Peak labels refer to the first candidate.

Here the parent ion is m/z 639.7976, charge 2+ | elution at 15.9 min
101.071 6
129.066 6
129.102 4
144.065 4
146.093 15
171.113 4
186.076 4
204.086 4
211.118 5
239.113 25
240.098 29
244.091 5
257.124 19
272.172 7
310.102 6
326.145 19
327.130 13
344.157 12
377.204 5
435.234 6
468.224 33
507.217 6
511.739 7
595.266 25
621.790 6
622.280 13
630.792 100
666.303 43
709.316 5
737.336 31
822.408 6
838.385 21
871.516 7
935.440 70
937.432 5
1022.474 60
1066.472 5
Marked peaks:
- y2 +PR, 272.172
- y3 +Y, 435.234
- y4 +C[Carbamidomethyl], 595.266
- y5 +A, 666.303
- y6 +A, 737.336
- y7 +T, 838.385
- y8 +P, 935.440
- y8++, 468.224
- y9 +S, 1022.474
- y9++, 511.739
- b2 +QQ, 257.124
- b3 +S, 344.157
- b2-H2O, 239.113
- b2-NH3, 240.098
- b3-H2O, 326.145
- b3-NH3, 327.130
- a1, 101.071
- parent-H2O++, 630.792
Hits: {"QQSPTAAC[Carbamidomethyl]YPR": 0.99}
Theoretical neutral mass: 1277.5823 Da | Mass error: -1.3 ppm | Organism: Nezara viridula | Neutral mass: 1277.581 Da | Order not shown by the fragments: P10-R11

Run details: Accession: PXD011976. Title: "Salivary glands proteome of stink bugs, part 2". Sample source (organism): Nezara viridula. The sample: material: salivary glands; sex and stage: mature female; extract: soluble protein extract, trypsin digest. The enzyme used for digestion was trypsin. Data were collected on Q Exactive Plus.